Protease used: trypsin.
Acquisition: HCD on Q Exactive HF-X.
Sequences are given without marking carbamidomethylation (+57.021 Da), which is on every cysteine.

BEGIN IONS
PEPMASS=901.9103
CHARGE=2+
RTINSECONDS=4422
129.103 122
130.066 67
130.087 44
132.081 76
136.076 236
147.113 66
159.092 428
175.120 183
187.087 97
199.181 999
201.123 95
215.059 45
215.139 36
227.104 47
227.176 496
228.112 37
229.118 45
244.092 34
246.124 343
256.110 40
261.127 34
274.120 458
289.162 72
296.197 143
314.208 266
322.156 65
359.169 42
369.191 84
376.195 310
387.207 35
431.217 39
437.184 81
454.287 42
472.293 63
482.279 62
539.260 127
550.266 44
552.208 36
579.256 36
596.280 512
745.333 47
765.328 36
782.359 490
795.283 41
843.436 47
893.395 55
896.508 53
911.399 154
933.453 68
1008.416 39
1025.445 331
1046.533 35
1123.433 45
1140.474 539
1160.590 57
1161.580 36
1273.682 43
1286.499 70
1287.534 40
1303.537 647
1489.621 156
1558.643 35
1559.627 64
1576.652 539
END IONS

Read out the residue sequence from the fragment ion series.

The 2+ precursor ion, m/z 901.9103, has neutral mass 1801.806 Da.

The y series goes from the C-terminus, and its starting value is water plus a proton (19.018):
y1 175.120: +156.102 = R
y2 289.162: +114.042 = N
y3 376.195: +87.033 = S
y4 539.260: +163.065 = Y
y5 596.280: +57.020 = G
y6 782.359: +186.079 = W
y7 911.399: +129.040 = E
y8 1025.445: +114.046 = N
y9 1140.474: +115.029 = D
y10 1303.537: +163.063 = Y
y11 1489.621: +186.084 = W
y12 1576.652: +87.031 = S
MH+ exceeds the last y ion by 226.16, corresponding to possibly L/I + L/I

We read the b series from the N-terminus, starting from a proton (1.007):
b2 227.176: +226.169 = possibly L/I + L/I
b3 314.208: +87.032 = S

So far the sequence reads {226.169}SWYDNEWGYSNR, with masses in place of the unread parts.

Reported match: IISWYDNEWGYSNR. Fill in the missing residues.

Gap 226.169 -> II (226.168)
Its calculated mass is 1801.806 Da, and the precursor gives 1801.806.

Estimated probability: 0.99
Annotation:
y1	175.120
y2	289.162
y3	376.195
y4	539.260
y5	596.280
y6	782.359
y7	911.399
y8	1025.445
y9	1140.474
y10	1303.537
y11	1489.621
y12	1576.652
b2	227.176
b3	314.208
y3-NH3	359.169
y5-NH3	579.256
y6-NH3	765.328
y8-NH3	1008.416
y12-H2O	1558.643
y12-NH3	1559.627
b3-H2O	296.197
b4-H2O	482.279
a2	199.181
parent-NH3^2+	893.395
IS internal	201.123
NE internal	244.092
SW-CO internal	246.124
SW-H2O internal	256.110
SW internal	274.120
ISW-H2O internal	369.191
ISW internal	387.207
SWY internal	437.184
ISWY internal	550.266
SWYD internal	552.208
immonium Y	136.076
immonium W	159.092